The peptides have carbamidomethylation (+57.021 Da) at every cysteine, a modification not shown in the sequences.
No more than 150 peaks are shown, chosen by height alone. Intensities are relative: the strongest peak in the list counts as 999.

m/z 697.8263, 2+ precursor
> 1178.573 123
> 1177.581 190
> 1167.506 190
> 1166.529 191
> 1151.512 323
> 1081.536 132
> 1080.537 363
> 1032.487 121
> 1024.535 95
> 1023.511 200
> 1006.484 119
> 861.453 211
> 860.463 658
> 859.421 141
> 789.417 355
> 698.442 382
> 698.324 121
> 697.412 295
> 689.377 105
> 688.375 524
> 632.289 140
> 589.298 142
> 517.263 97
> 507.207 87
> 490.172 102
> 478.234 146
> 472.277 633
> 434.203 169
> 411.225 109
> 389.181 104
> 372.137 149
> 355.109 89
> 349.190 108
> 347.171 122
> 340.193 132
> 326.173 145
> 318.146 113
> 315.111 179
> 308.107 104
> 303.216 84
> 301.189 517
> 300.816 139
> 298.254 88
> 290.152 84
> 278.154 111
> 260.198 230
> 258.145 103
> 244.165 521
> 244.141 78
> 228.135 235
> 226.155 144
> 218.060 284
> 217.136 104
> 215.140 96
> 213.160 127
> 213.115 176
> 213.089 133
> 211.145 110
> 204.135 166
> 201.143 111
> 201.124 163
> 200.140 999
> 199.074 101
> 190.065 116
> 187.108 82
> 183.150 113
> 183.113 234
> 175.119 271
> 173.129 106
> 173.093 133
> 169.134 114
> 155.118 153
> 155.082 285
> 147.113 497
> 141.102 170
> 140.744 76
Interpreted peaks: [(147.113, "y1 +K"), (278.154, "y2 +M"), (349.190, "y3 +A"), (478.234, "y4 +E"), (688.375, "y6 +PL"), (789.417, "y7 +T"), (860.463, "y8 +A"), (1023.511, "y9 +Y"), (1080.537, "y10 +G"), (1177.581, "y11 +P"), (589.298, "y11(2+)"), (218.060, "b2 +CG"), (315.111, "b3 +P"), (372.137, "b4 +G"), (1006.484, "y9-NH3"), (190.065, "a2"), (318.146, "internal PGY"), (389.181, "internal PGYA"), (411.225, "internal PLEA"), (689.377, "y6 13C"), (1081.536, "y10 13C")]
Suggested sequence: CGPGYATPLEAMK
Probability correct: 99%
Chemical formula: C60H95N15O19S2; Calculated mass: 1393.6370 Da; Error: +0.7 ppm; Explained intensity: 31%; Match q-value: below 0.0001; Precursor neutral mass: 1393.638 Da; Order taken from the database: C1-G2, P8-L9

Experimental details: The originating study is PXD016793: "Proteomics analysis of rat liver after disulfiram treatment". Origin (species): Rattus norvegicus. Sample conditions: strain: Sprague-Dawley; material: liver; treatment: none (standard diet alone); dose: 0 mg/kg body weight; medium: standard diet; time: 12 weeks. Proteins were cut into peptides with trypsin. Precursors were fragmented using HCD; instrument: Q Exactive.